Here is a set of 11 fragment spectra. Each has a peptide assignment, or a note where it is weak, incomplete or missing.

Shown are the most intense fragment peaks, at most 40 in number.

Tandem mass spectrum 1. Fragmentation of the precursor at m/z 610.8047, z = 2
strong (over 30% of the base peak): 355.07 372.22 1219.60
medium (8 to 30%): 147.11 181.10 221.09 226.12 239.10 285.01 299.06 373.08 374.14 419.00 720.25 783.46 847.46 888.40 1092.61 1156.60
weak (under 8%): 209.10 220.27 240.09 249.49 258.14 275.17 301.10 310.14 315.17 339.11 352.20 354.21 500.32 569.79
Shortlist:
#1 M(+15.99)PEM(+15.99)SIKPQK	near certain
Identified fragments: 372.22 [y3], 147.11 [y1], 181.10 [b2-CH4SO], 374.14 [b3], 500.32 [y4], 258.14 [y2-NH3], 275.17 [y2], 354.21 [y3-H2O], 310.14 [b3-CH4SO]

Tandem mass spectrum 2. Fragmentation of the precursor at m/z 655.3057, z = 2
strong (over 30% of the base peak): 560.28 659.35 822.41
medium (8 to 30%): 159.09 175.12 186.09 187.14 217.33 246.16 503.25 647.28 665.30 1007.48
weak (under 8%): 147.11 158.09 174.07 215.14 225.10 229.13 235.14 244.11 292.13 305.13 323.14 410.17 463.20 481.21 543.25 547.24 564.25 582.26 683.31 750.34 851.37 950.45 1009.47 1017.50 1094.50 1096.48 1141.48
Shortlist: none found

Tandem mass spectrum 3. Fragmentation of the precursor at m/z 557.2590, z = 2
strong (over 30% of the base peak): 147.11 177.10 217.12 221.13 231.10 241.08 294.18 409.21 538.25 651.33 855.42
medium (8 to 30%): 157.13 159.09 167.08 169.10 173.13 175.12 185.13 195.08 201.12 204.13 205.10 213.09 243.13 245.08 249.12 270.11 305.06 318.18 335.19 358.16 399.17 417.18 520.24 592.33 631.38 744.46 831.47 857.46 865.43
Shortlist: none found

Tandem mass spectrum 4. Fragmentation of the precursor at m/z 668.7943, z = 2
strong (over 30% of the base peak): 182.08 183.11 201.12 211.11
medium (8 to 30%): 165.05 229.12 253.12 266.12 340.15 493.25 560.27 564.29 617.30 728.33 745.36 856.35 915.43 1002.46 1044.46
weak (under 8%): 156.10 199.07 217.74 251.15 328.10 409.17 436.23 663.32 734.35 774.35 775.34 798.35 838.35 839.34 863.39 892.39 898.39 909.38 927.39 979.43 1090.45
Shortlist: no reliable match

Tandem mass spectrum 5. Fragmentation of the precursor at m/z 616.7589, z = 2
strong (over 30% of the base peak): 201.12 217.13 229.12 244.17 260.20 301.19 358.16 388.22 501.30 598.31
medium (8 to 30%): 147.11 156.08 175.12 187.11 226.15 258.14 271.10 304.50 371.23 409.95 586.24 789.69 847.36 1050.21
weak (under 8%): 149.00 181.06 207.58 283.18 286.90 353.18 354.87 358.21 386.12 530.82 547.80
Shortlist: no reliable match

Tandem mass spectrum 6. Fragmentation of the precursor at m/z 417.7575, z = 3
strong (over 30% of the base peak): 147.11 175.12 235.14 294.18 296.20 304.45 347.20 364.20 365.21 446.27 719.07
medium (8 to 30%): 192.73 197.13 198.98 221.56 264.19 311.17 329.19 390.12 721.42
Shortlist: unassigned

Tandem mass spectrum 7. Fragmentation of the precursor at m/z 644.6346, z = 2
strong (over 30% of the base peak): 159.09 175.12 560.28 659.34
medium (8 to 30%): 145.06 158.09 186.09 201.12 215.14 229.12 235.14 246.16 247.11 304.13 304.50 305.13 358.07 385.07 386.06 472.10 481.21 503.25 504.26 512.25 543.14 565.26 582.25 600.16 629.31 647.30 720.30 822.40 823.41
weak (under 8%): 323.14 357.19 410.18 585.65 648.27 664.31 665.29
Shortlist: not identified

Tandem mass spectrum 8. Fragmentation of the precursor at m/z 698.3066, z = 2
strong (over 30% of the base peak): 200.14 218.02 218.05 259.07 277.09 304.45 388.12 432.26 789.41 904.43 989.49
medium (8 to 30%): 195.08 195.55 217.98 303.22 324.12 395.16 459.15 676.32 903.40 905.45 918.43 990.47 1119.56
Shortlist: none found

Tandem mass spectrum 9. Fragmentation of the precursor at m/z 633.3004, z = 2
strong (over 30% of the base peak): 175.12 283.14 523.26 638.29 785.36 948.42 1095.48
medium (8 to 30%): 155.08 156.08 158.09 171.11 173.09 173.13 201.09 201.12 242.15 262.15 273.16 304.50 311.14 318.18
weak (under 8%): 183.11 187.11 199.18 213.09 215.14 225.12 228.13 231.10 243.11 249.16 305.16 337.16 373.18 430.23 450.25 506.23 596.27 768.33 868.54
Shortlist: unassigned

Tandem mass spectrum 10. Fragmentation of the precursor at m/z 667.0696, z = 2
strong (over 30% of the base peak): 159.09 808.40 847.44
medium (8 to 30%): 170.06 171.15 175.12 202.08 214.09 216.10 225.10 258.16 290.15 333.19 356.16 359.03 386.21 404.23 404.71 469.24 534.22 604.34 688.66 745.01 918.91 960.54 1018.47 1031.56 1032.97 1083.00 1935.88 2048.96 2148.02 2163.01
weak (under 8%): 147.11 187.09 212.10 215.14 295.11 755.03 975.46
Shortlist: not identified

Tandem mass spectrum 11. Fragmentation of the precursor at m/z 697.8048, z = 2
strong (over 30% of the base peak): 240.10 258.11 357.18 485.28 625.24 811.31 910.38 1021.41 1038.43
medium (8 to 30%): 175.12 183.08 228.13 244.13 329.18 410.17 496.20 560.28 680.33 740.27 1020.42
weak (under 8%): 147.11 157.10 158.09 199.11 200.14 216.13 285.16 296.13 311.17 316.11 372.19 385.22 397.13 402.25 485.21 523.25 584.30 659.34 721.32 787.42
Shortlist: no confident match

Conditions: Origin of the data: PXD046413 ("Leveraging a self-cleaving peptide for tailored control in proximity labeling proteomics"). Source organism: Homo sapiens. Enzyme: trypsin. Acquisition was done on Q Exactive HF. Processing: isotope clusters collapsed and converted to charge 1; other peaks left as measured.